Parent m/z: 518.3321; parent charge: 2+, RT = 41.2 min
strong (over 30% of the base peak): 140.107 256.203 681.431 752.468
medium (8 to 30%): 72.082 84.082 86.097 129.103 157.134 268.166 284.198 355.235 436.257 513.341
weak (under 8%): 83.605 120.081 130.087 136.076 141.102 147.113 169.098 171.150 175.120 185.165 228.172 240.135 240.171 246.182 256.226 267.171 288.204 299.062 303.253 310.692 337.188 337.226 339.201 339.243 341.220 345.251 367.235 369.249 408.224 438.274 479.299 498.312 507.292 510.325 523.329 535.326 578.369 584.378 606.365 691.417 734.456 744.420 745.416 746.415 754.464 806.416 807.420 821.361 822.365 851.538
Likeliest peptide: K(prop)VAPAPAVVK, high, 90%
PTMs: propionylation on K1
Molecular formula: C49H86N12O12
Theoretical neutral mass: 1034.6488 Da
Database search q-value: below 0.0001
Annotated peaks:
72.08 V immonium
84.08 K-NH3 immonium
129.10 y1-H2O+
130.09 y1-NH3+
141.10 int. AP-CO
147.11 y1+
157.13 a1+
169.10 int. AP
228.17 y2-H2O+
240.14 int. APA
246.18 y2+
256.20 a2+
267.17 b2-NH3+
268.17 int. VAP
284.20 b2+
310.69 b6++
337.19 int. APAP
337.23 b3-H2O+
339.20 int. VAPA
341.22 y7++
345.25 y3+
355.24 b3+
367.24 int. PAVV
436.26 int. PAPAV
513.34 y5+
523.33 b5+
535.33 int. PAPAVV
584.38 y6+
681.43 y7+
691.42 b7+
752.47 y8+
851.54 y9+

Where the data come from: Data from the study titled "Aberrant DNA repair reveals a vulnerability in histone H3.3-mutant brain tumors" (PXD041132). Taxon: Homo sapiens. Sample conditions: strain: U2OS; material: cells (histone gel bands from total extract). The sample was digested using trypsin. Fragmentation was carried out by HCD, with Q Exactive HF as the instrument.